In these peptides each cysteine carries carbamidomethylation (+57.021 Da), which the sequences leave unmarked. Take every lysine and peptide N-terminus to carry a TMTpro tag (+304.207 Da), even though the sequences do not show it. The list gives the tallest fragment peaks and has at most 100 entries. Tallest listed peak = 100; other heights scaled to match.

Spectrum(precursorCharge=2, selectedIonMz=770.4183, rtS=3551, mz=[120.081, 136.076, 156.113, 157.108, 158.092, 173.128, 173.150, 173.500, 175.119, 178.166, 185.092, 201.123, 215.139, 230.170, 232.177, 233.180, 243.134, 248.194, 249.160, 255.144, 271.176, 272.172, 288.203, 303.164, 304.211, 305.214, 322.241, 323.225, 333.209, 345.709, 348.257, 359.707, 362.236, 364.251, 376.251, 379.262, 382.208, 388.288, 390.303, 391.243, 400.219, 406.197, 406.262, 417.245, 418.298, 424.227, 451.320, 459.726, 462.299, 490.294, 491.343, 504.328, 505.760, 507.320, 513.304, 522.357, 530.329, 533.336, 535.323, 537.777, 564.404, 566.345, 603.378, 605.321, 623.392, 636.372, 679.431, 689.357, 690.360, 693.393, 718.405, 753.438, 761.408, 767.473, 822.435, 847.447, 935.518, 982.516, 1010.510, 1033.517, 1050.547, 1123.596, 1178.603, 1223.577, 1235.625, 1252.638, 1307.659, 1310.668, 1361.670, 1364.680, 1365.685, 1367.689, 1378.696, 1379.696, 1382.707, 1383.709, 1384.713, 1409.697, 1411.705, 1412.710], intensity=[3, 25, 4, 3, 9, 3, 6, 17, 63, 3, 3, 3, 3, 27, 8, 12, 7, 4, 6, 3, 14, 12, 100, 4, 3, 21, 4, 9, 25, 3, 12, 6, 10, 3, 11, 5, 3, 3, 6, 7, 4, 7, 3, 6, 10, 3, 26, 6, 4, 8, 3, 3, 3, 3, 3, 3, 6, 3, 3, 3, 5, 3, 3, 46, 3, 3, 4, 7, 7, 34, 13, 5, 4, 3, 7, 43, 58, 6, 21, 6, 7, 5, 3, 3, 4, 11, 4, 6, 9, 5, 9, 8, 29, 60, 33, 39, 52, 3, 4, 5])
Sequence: GQDIEYIEIR 0.99
Mods: only the fixed ones
Molecular formula: C62[13C]7H111N15[15N]2O22
Error: -2.9 ppm
Intensity explained: 48%
Cleavages seen: 9 of 9
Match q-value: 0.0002
Protein match: DNA repair protein RAD50 (Rad50, Q9JIL8)
Location: 1157-1166
Protein's organism: Rattus norvegicus
Observed mass: 1538.822 Da
Stretches of unproven order: none
Peaks accounted for: y1 +R 175.119 | y2 +I 288.203 | y3 +E 417.245 | y4 +I 530.329 | y5 +Y 693.393 | y6 +E 822.435 | y7 +I 935.518 | y8 +D 1050.547 | y9 +Q 1178.603 | b1 +G 362.236 | b2 +Q 490.294 | b3 +D 605.321 | b4 +I 718.405 | b5 +E 847.447 | b6 +Y 1010.510 | b7 +I 1123.596 | b8 +E 1252.638 | y1-H2O 157.108 | y1-NH3 158.092 | y2-NH3 271.176 | y3-NH3 400.219 | y4-NH3 513.304 | y8-NH3 1033.517 | a2 462.299 | a6 982.516 | parent-H2O++ 761.408 | int(IE-CO) 215.139 | int(IE) 243.134 | int(IEY) 406.197 | immonium Y 136.076 | whole tag 305.214

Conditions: Source species: Rattus norvegicus. Digestion of the proteins employed trypsin. Measured on Orbitrap Fusion (HCD).